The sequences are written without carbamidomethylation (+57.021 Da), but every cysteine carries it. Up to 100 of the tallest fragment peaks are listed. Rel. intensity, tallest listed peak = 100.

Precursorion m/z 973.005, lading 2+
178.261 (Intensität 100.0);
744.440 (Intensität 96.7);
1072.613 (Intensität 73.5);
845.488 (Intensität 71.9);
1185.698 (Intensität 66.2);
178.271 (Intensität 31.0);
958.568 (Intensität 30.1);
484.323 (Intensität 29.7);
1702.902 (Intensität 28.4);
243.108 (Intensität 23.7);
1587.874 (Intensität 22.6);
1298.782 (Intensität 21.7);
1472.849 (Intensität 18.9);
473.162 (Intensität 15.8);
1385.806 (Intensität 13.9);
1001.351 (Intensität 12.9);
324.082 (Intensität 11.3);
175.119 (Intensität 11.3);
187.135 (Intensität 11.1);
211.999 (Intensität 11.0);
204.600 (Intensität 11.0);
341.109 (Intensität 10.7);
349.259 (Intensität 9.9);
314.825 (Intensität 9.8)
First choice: NQDDSSLLNLTPYPLVR - firm, 99%
Mods: none | Chemical formula: C85H137N23O29 | Calculated mass: 1943.9953 Da | Matched intensity: 72% | Backbone bonds with an ion: 12 of 16 | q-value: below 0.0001 | Protein match: Regulator of G protein signaling 7 binding protein (RGS7BP, A0A096MN36) | Residues: 226-242 | Order not fixed by the main ion series: N1-Q2, P12-Y13, P14-V16
Peak annotations: 175.119 [y1]; 243.108 [b2]; 341.109 [b3-NH3]; 473.162 [b4]; 484.323 [y4]; 744.440 [y6]; 845.488 [y7]; 958.568 [y8]; 1072.613 [y9]; 1185.698 [y10]; 1298.782 [y11]; 1385.806 [y12]; 1472.849 [y13]; 1587.874 [y14]; 1702.902 [y15]

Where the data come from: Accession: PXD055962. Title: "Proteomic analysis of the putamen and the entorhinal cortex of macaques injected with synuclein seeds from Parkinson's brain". Sample details: organism: Papio (baboon). The peptides result from digestion with trypsin. Instrument = Orbitrap Fusion Lumos; fragmentation = HCD.